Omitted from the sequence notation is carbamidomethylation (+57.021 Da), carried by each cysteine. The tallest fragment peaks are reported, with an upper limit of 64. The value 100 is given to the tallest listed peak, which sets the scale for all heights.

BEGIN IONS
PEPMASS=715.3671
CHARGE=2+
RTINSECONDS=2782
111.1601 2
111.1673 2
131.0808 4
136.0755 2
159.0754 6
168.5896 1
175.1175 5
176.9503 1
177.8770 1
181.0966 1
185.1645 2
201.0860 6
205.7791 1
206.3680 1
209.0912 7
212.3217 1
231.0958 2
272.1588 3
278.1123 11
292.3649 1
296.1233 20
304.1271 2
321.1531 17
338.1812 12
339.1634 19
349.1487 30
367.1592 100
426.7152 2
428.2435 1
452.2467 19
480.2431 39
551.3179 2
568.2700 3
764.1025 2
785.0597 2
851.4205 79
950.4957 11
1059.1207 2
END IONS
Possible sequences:
* (pyro)-QPSALVPSVTEYR	confident, 99%
Theoretical neutral mass: 1428.7249 Da | Matched intensity: 92% | Source protein: Myb-related protein B (MYBL2, P10244) | Position in protein: 360-372
Identified fragments: int. SA-CO at 131.08, imm. Y at 136.08, int. SA at 159.08, y(1)+ at 175.12, a(2)+ at 181.10, b(2)+ at 209.09, int. TE at 231.10, int. SAL at 272.16, b(3)-H2O+ at 278.11, b(3)+ at 296.12, y(2)-NH3+ at 321.15, y(2)+ at 338.18, a(4)+ at 339.16, b(4)-H2O+ at 349.15, b(4)+ at 367.16, a(5)+ at 452.25, b(5)+ at 480.24, y(4)+ at 568.27, y(7)+ at 851.42, y(8)+ at 950.50

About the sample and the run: Organism: Homo sapiens. The sample was digested using trypsin. Fragmented by HCD.